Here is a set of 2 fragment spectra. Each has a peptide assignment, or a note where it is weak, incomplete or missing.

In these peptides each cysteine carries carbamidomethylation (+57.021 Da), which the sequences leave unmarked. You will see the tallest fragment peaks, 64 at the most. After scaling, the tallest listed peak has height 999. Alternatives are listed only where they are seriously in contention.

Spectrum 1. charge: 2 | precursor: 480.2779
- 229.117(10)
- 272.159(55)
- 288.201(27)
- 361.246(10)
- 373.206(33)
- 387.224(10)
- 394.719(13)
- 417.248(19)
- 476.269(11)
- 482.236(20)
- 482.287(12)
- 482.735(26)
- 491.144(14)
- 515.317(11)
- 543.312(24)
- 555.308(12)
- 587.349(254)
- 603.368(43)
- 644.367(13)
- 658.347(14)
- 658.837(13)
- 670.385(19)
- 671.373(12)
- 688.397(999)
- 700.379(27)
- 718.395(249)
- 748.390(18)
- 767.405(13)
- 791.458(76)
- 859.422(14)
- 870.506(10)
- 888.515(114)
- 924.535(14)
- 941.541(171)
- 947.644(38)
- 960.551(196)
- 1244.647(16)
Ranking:
#1 AK(lac)TGLEIR	75%
Identified fragments: 272.159 -> b2; 288.201 -> y2; 373.206 -> b3; 417.248 -> y3; 515.317 -> a5; 543.312 -> b5; 587.349 -> y5; 670.385 -> y6-H2O; 671.373 -> y6-NH3; 688.397 -> y6; 870.506 -> y7-H2O; 888.515 -> y7

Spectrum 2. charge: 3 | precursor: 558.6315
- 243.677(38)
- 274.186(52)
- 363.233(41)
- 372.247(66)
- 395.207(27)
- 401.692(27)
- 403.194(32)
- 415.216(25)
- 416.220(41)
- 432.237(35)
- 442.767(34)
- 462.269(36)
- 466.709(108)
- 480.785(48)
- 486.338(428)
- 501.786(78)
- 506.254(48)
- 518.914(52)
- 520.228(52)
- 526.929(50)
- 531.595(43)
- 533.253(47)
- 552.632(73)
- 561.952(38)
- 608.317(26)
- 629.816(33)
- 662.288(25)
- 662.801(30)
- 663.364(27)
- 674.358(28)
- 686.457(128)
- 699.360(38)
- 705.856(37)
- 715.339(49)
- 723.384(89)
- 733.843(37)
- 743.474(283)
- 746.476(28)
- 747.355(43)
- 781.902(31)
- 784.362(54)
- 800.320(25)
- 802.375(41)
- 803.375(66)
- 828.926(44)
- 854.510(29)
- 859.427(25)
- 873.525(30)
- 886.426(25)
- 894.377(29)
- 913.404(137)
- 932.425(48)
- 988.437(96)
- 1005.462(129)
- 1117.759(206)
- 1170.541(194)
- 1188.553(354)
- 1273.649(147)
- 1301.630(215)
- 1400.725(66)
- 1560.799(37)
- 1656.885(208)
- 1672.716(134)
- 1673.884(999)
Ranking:
#1 LYHVSDSEGK(lac)LVVR	75%
Identified fragments: 243.677 -> y4²⁺; 274.186 -> y2; 372.247 -> y6²⁺; 401.692 -> b7²⁺; 486.338 -> y4; 552.632 -> p-H2O³⁺; 686.457 -> y5; 699.360 -> y12²⁺; 715.339 -> b6; 743.474 -> y6; 784.362 -> b7-H2O; 802.375 -> b7; 854.510 -> y7-H2O; 913.404 -> b8-H2O; 988.437 -> b9; 1170.541 -> b10-H2O; 1188.553 -> b10; 1273.649 -> a11; 1301.630 -> b11; 1400.725 -> b12; 1560.799 -> y13; 1673.884 -> p

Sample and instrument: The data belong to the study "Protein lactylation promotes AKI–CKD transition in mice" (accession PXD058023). The sample comes from Mus musculus. Digestion protease: trypsin. Which instrument? timsTOF Pro. Where isotope peaks gave a fragment's charge, it was converted to its singly charged m/z.